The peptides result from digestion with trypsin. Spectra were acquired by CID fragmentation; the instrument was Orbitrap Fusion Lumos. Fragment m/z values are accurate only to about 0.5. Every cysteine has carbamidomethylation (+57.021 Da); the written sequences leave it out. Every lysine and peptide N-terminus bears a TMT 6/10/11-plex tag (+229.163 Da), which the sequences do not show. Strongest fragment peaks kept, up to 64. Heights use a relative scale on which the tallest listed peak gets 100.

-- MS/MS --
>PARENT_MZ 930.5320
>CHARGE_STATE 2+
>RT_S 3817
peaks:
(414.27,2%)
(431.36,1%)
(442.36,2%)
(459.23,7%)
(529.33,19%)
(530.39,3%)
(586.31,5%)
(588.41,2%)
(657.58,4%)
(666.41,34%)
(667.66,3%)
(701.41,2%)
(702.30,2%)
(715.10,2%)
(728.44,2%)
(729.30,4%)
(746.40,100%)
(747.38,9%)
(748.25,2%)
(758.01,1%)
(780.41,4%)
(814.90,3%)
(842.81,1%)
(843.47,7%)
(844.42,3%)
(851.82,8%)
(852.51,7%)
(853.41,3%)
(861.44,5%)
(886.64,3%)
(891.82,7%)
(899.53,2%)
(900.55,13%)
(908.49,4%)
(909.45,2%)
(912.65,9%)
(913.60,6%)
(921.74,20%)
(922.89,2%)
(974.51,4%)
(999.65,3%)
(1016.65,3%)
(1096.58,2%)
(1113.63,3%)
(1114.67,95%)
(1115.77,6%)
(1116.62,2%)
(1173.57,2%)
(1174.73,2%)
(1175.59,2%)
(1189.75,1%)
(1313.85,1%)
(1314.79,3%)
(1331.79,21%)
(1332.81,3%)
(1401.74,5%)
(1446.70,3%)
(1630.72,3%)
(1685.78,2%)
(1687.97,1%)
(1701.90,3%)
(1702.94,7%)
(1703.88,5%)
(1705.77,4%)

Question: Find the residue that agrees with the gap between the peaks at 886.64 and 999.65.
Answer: Gap: 113.01 | Match: leucine or isoleucine (L/I) | Residue mass: 113.08

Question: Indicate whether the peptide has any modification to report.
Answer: No.

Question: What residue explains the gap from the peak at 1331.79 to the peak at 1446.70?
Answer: The interval measures 114.91 and matches aspartate (D), residue mass 115.03.

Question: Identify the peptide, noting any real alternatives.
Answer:
1. ALDKLDGTEINGR (very high, 99%)

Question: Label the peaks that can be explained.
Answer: b2 = 414.27; y4 = 459.23; b3 = 529.33; b3 M+1 = 530.39; y5 = 588.41; y10^2 = 666.41; y7-NH3 = 729.30; y7 = 746.40; y7 M+1 = 747.38; y12^2 = 780.41; y8 = 861.44; b4 = 886.64; precursor-H2O^2 = 921.74; y9 = 974.51; b5 = 999.65; b6 = 1114.67; b6 M+1 = 1115.77; y10-NH3 = 1314.79; y10 = 1331.79; y10 M+1 = 1332.81; b9 = 1401.74; y11 = 1446.70

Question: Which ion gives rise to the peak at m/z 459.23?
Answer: At m/z 459.23 the ion is y4, which denotes the last 4 residues (INGR), charge 1+.

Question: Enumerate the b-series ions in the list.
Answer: b2, b3, b4, b5, b6 and b9.